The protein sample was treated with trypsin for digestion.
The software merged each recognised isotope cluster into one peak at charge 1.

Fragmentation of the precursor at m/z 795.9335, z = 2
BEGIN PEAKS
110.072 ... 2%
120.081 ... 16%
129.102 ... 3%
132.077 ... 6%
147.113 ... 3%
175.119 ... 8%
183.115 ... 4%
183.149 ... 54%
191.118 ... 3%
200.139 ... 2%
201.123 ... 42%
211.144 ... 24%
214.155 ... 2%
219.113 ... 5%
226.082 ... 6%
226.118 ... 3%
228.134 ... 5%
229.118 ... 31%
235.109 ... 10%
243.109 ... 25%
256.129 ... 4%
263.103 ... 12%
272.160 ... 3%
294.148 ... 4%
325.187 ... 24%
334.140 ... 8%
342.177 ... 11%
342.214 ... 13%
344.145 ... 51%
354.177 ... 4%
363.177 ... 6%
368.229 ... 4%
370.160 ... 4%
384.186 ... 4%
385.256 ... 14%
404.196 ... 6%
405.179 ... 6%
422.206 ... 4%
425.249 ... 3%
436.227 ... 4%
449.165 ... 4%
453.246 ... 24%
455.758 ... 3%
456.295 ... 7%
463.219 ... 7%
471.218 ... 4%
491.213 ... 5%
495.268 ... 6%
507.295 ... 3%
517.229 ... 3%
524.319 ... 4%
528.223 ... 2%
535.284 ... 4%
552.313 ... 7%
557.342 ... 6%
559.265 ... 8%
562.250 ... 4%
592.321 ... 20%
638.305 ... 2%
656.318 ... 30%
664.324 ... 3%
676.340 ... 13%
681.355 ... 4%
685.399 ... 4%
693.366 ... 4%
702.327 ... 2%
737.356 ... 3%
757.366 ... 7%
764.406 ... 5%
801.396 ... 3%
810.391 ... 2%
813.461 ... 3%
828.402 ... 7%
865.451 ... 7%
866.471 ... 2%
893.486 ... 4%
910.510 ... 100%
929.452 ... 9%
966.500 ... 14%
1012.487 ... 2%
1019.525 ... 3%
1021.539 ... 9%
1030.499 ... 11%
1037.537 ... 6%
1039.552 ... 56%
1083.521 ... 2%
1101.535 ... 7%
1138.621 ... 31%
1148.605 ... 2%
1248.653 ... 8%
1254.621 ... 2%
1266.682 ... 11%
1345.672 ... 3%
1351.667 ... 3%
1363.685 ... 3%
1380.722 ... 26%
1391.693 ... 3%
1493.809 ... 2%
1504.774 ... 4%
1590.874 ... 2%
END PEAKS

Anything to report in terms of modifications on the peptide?
No, nothing to report.

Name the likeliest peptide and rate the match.
PINQVEPQQTAPLR
Match confidence: confident

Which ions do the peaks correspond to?
y1 175.119
a2 183.149
internal-IN-CO 200.139
internal-VE-CO 201.123
b2 211.144
internal-PQ 226.118
internal-IN 228.134
internal-VE 229.118
internal-NQ 243.109
b3 325.187
internal-NQV 342.177
internal-PQQ 354.177
y3-NH3 368.229
y3 385.256
a4 425.249
b4 453.246
y8++ 455.758
y4 456.295
internal-NQVE 471.218
a5 524.319
b5-NH3 535.284
b5 552.313
y5 557.342
b6-NH3 664.324
b6 681.355
y6 685.399
y7 813.461
y8-NH3 893.486
y8 910.510
y9-H2O 1021.539
y9 1039.552
y10 1138.621
y11 1266.682
y12-NH3 1363.685
y12 1380.722
y13 1493.809

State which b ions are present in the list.
b2, b3, b4, b5 and b6.

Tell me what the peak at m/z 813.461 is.
m/z 813.461: y7, the last 7 residues (QQTAPLR), charge 1+.

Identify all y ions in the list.
y1, y3, y4, y5, y6, y7, y8, y9, y10, y11, y12 and y13.